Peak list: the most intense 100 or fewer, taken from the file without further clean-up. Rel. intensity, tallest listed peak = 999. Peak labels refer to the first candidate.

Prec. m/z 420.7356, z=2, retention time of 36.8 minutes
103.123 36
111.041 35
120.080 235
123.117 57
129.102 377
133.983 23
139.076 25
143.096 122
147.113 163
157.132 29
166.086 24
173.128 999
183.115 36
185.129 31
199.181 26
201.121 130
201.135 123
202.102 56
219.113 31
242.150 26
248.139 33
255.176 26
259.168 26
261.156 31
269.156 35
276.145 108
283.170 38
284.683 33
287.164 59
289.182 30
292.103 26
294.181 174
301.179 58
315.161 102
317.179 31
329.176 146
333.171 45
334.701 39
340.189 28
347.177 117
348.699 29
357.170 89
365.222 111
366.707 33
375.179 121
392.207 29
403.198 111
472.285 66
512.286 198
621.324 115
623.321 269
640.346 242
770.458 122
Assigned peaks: 120.080 imm(F), 129.102 y1-H2O, 147.113 y1, 173.128 a2, 183.115 b2-H2O, 201.121 b2, 219.113 int(FA), 242.150 int(LQ), 294.181 y2, 365.222 y3, 512.286 y4, 623.321 y5-NH3, 640.346 y5
Top hit: SLQFAFK (prob. 99%)
Modifications: none | Precursor error: +3.0 ppm | Explained intensity: 56% | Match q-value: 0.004

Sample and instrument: Peptides were generated by digestion with trypsin.